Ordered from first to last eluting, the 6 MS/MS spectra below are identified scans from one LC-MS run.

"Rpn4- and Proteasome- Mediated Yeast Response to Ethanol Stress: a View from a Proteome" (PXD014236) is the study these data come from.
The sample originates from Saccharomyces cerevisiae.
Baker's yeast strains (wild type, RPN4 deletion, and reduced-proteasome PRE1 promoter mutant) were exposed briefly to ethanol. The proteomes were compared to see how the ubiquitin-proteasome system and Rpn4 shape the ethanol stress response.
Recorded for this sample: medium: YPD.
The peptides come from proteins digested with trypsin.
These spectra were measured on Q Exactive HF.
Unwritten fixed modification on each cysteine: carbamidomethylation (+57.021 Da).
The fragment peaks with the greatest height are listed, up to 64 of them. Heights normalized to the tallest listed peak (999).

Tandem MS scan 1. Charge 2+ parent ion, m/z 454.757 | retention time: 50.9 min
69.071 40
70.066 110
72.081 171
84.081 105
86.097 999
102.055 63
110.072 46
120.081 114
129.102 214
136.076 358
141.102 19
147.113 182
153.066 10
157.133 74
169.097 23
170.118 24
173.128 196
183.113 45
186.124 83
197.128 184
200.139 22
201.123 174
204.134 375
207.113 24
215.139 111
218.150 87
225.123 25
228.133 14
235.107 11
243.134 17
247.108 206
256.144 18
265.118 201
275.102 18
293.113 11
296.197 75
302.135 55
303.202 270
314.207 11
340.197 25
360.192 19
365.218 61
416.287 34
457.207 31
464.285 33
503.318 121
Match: EYISIVGK [almost certain, 99%]
Protein match: Phosphoribosylformylglycinamidine synthase (ADE6, P38972)
Stretches of unproven order: E1-Y2
What each peak is: 147.11 [y1 +K], 204.13 [y2 +G], 303.20 [y3 +V], 416.29 [y4 +I], 503.32 [y5 +S], 293.11 [b2 +EY], 129.10 [y1-H2O], 186.12 [y2-H2O], 275.10 [b2-H2O], 102.06 [a1], 265.12 [a2], 173.13 [int. IS-CO], 183.11 [int. IS-H2O], 201.12 [int. IS], 296.20 [int. ISI-H2O], 314.21 [int. ISI], 72.08 [immonium V], 84.08 [immonium K-NH3], 86.10 [immonium L/I], 136.08 [immonium Y]

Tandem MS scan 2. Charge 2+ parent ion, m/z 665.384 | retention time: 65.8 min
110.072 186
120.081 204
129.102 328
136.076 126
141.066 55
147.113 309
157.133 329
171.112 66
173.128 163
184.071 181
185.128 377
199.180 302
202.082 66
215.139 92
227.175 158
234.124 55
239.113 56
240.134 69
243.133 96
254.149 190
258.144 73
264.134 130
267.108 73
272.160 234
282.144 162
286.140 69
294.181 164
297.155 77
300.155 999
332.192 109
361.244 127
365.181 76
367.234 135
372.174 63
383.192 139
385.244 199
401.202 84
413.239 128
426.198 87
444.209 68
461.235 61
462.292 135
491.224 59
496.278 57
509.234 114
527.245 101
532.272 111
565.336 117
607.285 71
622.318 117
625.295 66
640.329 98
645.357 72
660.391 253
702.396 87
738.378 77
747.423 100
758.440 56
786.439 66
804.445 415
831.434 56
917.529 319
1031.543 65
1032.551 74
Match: ADLILGSPTTTIK [almost certain, 98%]
Protein match: Protein BCP1 (BCP1, Q06338)
Termini: one end was not made by the enzyme
Stretches of unproven order: A1-L3, P8-T9, T11-I12
What each peak is: 147.11 [y1 +K], 361.24 [y3 +TI], 462.29 [y4 +T], 660.39 [y6 +PT], 747.42 [y7 +S], 804.45 [y8 +G], 917.53 [y9 +L], 300.16 [b3 +ADL], 413.24 [b4 +I], 129.10 [y1-H2O], 786.44 [y8-H2O], 282.14 [b3-H2O], 565.34 [b6-H2O], 272.16 [a3], 385.24 [a4], 240.13 [int. LGS-H2O], 258.14 [int. LGS], 286.14 [int. SPT], 401.20 [int. PTTT]

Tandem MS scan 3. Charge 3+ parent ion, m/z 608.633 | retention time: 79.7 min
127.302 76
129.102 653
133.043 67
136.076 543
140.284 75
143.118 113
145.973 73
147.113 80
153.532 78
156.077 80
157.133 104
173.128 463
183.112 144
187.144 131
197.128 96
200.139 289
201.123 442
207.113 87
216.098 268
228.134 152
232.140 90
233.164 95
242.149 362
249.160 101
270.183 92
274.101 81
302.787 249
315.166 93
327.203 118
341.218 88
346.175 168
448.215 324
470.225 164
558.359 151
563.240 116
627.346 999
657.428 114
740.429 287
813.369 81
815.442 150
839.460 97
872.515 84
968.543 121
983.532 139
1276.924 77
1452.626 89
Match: REILDLIDEYDSEGR with an M+1 precursor [highly likely, 90%]
Protein match: Cell division control protein 31 (CDC31, P06704)
Stretches of unproven order: R1-D5, I7-D8, E9-Y10, S12-E13, G14-R15
What each peak is: 232.14 [y2 +GR], 448.22 [y4 +SE], 563.24 [y5 +D], 627.35 [b5], 740.43 [b6 +L], 968.54 [b8 +ID], 216.10 [y4-NH3(2+)], 274.10 [int. SEG], 136.08 [immonium Y]

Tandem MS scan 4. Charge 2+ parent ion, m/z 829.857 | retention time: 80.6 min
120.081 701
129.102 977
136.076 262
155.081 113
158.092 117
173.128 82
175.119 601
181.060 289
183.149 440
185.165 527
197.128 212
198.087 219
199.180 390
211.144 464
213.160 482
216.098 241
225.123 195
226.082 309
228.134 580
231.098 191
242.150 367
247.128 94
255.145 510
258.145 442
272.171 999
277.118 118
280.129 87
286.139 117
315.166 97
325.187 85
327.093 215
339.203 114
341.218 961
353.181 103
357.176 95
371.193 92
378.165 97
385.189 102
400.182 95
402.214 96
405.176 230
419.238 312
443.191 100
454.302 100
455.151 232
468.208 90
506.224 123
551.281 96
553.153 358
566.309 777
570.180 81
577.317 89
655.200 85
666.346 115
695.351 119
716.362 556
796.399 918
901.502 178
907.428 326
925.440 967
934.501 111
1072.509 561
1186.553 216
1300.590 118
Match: QDDNNFETEFFPR [almost certain, 99%]
Termini: one end was not made by the enzyme
Stretches of unproven order: Q1-D3
What each peak is: 175.12 [y1 +R], 272.17 [y2 +P], 419.24 [y3 +F], 566.31 [y4 +F], 695.35 [y5 +E], 796.40 [y6 +T], 925.44 [y7 +E], 1072.51 [y8 +F], 1186.55 [y9 +N], 1300.59 [y10 +N], 158.09 [y1-NH3], 255.15 [y2-NH3], 402.21 [y3-NH3], 907.43 [y7-H2O], 226.08 [b2-H2O], 455.15 [b4-H2O], 570.18 [b5-NH3], 216.10 [a2], 231.10 [int. ET], 277.12 [int. FE], 378.17 [int. FET], 120.08 [immonium F]

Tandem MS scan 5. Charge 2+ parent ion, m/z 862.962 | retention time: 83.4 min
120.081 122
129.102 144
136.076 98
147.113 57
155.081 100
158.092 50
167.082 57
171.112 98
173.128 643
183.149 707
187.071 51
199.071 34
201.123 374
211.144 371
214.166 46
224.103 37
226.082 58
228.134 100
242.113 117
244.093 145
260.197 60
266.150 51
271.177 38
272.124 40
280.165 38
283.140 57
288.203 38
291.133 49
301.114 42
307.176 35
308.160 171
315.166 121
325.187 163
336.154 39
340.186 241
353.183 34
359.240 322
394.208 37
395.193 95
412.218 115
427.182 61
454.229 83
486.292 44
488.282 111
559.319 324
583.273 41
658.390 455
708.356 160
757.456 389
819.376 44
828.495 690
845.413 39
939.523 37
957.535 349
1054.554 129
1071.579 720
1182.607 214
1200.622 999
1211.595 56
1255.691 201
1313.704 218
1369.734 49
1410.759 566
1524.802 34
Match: SLNPIENEAVVAEALR [almost certain, 99%]
Protein match: Multisite-specific tRNA:(cytosine-C(5))-methyltransferase (NCL1, P38205)
Termini: one end was not made by the enzyme
Stretches of unproven order: S1-L2, L15-R16
What each peak is: 288.20 [y2 +LR], 359.24 [y3 +A], 488.28 [y4 +E], 559.32 [y5 +A], 658.39 [y6 +V], 757.46 [y7 +V], 828.50 [y8 +A], 957.54 [y9 +E], 1071.58 [y10 +N], 1200.62 [y11 +E], 1313.70 [y12 +I], 1410.76 [y13 +P], 1524.80 [y14 +N], 201.12 [b2 +SL], 315.17 [b3 +N], 412.22 [b4 +P], 158.09 [y1-NH3], 271.18 [y2-NH3], 939.52 [y9-H2O], 1054.55 [y10-NH3], 1182.61 [y11-H2O], 394.21 [b4-H2O], 395.19 [b4-NH3], 173.13 [a2], 171.11 [int. AV], 183.15 [int. PI-CO], 211.14 [int. PI], 226.08 [int. EN-H2O], 228.13 [int. LN], 244.09 [int. EN], 272.12 [int. AEA], 325.19 [int. LNP], 340.19 [int. PIE], 454.23 [int. NPIE], 583.27 [int. PIENE]

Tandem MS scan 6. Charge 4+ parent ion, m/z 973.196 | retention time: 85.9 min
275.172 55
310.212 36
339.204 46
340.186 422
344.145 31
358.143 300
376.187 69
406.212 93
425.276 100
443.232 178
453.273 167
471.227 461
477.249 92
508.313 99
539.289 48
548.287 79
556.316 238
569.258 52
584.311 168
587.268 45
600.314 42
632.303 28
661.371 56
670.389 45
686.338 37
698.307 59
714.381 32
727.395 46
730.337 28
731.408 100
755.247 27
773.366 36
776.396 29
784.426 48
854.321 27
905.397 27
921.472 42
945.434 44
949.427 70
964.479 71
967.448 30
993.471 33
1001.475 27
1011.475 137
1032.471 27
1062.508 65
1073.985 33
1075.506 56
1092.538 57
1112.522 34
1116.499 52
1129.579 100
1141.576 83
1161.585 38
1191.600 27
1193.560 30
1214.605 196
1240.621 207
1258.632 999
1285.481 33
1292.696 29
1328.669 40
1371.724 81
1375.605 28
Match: CVVEDDKVSLDDLQQSIEEDEDHVQSTDIAAMQK [highly likely, 90%]
Protein match: Elongation factor 1-beta (EFB1, P32471)
Termini: one end was not made by the enzyme
Stretches of unproven order: C1-V8, L10-D12, L13-D22, S26-T27, Q33-K34
What each peak is: 275.17 [y2 +QK], 406.21 [y3 +M], 477.25 [y4 +A], 548.29 [y5 +A], 661.37 [y6 +I], 776.40 [y7 +D], 964.48 [y9 +ST], 1092.54 [y10 +Q], 1191.60 [y11 +V], 1328.67 [y12 +H], 945.43 [b8], 1032.47 [b9 +S], 1375.61 [b12 +LDD], 1075.51 [y10-NH3]